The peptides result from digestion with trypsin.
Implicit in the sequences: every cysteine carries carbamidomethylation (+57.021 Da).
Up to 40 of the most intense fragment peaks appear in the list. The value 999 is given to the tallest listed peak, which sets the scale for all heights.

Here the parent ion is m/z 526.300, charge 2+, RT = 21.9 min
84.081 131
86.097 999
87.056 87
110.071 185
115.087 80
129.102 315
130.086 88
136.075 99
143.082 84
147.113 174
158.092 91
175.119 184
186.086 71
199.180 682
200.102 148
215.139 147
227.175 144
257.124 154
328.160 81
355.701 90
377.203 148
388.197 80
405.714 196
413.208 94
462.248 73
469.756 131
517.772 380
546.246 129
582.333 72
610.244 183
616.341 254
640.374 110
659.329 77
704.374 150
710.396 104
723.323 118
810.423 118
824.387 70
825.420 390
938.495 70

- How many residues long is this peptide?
  Peptide length = 11 residues.

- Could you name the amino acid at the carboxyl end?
  K (lysine).

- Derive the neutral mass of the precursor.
  It comes to 1050.585 Da, via (m/z − 1.00728) × 2.

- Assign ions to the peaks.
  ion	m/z
imm(K-NH3)	84.081
imm(L/I)	86.097
imm(H)	110.071
internal AA-CO	115.087
y1-H2O	129.102
y1-NH3	130.086
internal AA	143.082
y1	147.113
a2	199.180
internal AAG	200.102
b2	227.175
y8²⁺	355.701
y9²⁺	413.208
y10²⁺	469.756
y6	582.333
y8	710.396
y9	825.420
y10	938.495

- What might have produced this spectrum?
  #1 IIDGAHAAGVK, 99%

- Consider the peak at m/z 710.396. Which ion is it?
  m/z 710.396 represents y8, namely the last 8 residues (GAHAAGVK), charge 1+.

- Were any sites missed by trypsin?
  The peptide contains none.

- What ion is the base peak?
  It is imm(L/I) at m/z 86.097: the immonium ion of leucine or isoleucine.